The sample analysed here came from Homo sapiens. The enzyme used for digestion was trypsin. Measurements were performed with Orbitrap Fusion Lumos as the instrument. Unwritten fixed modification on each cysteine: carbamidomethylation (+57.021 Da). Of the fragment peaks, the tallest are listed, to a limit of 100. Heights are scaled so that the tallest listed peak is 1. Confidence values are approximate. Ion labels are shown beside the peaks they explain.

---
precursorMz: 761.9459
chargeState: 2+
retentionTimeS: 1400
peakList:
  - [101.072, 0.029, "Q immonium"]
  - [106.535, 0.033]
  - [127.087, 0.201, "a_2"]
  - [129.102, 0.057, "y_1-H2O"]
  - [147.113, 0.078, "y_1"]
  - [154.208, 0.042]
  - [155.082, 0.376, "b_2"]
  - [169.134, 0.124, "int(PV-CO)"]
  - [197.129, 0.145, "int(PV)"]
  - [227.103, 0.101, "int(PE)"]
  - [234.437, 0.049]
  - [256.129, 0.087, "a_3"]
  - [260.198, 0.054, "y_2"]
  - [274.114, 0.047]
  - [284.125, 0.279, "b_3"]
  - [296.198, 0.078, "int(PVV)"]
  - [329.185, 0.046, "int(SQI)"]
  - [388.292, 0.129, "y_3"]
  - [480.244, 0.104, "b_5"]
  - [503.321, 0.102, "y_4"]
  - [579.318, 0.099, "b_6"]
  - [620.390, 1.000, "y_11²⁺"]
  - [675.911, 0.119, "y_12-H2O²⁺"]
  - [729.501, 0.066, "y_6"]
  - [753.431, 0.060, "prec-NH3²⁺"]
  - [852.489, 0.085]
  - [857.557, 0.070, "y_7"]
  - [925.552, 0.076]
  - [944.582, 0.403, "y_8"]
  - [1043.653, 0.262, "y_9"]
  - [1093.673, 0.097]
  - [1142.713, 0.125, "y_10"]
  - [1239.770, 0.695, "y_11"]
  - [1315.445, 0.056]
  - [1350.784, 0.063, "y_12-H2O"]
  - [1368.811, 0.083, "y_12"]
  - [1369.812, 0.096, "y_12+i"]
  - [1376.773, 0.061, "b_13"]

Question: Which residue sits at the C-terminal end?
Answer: Lysine, i.e. K.

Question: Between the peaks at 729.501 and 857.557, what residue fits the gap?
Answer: A gap of 128.056 fits glutamine (Q), residue mass 128.059.

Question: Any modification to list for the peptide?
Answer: The answer is no.

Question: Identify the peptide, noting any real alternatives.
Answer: GPEPVVSQIIDKLK (99%)

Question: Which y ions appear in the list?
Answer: y1, y2, y3, y4, y6, y7, y8, y9, y10, y11 and y12.

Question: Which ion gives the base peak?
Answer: You are looking at y_11²⁺ at m/z 620.390, which corresponds to the last 11 residues (PVVSQIIDKLK), charge 2+.